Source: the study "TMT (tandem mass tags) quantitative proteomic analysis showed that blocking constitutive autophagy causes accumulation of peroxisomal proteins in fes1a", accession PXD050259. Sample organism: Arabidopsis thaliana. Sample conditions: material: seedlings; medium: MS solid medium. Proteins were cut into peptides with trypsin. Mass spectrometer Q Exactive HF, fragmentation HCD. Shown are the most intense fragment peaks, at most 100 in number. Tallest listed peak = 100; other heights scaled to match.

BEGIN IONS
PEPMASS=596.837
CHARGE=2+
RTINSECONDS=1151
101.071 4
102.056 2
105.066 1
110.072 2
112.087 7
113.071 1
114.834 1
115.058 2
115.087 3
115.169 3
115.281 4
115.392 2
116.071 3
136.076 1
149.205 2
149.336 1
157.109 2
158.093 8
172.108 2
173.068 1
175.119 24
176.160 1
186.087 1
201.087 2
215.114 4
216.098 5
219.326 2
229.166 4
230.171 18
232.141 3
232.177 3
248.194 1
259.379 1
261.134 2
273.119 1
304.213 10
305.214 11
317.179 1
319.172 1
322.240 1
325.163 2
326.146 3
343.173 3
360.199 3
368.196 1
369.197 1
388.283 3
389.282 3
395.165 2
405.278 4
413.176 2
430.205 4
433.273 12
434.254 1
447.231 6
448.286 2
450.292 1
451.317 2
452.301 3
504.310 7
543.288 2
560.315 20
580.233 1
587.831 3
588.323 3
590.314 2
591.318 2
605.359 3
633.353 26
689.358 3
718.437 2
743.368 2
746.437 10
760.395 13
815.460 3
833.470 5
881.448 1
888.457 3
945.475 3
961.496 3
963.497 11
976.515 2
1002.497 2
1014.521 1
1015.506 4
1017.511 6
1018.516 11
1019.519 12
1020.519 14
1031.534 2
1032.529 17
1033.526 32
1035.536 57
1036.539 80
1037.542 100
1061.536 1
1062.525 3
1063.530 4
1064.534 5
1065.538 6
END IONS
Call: [TMTpro]-QAEISQGR
Probability: 99%
Close rivals: none in contention
Modified residues: a TMTpro tag on the N-terminus; Chemical formula: C43[13C]7H86N14[15N]2O17; Calculated monoisotopic mass: 1191.6532 Da; Explained intensity: 28%; Neutral mass: 1191.659 Da; Cleavage: one end was not made by the enzyme; Residues the ladder does not order: none
What each peak is: 633.353 b(3); 175.119 y(1); 560.315 y(5); 760.395 y(7); 433.273 b(1); 305.214 cleaved tag; 746.437 b(4); 158.093 y(1)-17; 504.310 b(2); 112.087 imm(R-17); 447.231 y(4); 833.470 b(5); 215.114 y(2)-17; 101.071 imm(Q); 405.278 a(1); 430.205 y(4)-17; 232.141 y(2); 588.323 p-17^2+; 689.358 y(6); 587.831 p-18^2+; 605.359 a(3); 815.460 b(5)-18; 360.199 y(3); 343.173 y(3)-17; 718.437 a(4); 102.056 imm(E); 157.109 y(1)-18; 543.288 y(5)-17; 743.368 y(7)-17; 273.119 int SQG